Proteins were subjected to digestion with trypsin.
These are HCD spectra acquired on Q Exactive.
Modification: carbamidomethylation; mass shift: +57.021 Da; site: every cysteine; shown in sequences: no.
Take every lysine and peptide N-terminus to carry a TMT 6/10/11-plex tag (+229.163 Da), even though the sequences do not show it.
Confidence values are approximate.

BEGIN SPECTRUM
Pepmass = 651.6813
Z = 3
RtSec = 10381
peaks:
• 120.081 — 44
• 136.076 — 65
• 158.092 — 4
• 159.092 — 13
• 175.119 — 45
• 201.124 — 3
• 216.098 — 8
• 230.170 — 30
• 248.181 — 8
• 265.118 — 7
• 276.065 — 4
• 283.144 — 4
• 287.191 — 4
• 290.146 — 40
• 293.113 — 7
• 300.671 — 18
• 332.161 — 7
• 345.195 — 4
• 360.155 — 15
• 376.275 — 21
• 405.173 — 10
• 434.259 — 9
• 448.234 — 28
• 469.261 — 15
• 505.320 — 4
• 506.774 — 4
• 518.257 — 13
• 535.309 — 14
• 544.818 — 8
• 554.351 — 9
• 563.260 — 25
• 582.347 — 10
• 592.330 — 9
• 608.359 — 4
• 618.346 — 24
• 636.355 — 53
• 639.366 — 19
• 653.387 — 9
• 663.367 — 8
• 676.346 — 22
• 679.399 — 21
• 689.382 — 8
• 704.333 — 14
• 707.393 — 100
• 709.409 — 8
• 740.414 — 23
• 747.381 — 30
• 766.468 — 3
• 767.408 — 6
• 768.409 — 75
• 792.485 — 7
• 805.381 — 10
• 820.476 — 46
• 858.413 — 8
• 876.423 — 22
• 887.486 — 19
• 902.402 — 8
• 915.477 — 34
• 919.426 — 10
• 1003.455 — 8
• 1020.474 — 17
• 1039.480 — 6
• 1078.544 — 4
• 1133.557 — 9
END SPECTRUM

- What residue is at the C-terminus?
  Residue: arginine (R).

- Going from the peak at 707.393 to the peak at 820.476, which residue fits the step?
  Subtraction gives 113.083, which matches the residue mass of leucine or isoleucine (L/I) (113.084).

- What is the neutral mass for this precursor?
  Using (m/z − 1.00728) × 3, the mass is 1952.022 Da.

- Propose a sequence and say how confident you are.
  GFTTAILTNTWLDDR
Confidence in the match: near certain

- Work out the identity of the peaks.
  Imm-F at 120.081, y(1)-NH3 at 158.092, Imm-W at 159.092, y(1) at 175.119, int. TN at 216.098, whole tag at 230.170, b(1) at 287.191, y(2) at 290.146, y(3) at 405.173, b(2) at 434.259, y(4) at 518.257, b(3) at 535.309, a(4) at 608.359, b(4)-H2O at 618.346, b(4) at 636.355, a(5) at 679.399, b(5)-H2O at 689.382, y(5) at 704.333, b(5) at 707.393, a(6) at 792.485, y(6) at 805.381, b(6) at 820.476, y(7)-NH3 at 902.402, y(7) at 919.426, y(8)-NH3 at 1003.455, y(8) at 1020.474, y(9) at 1133.557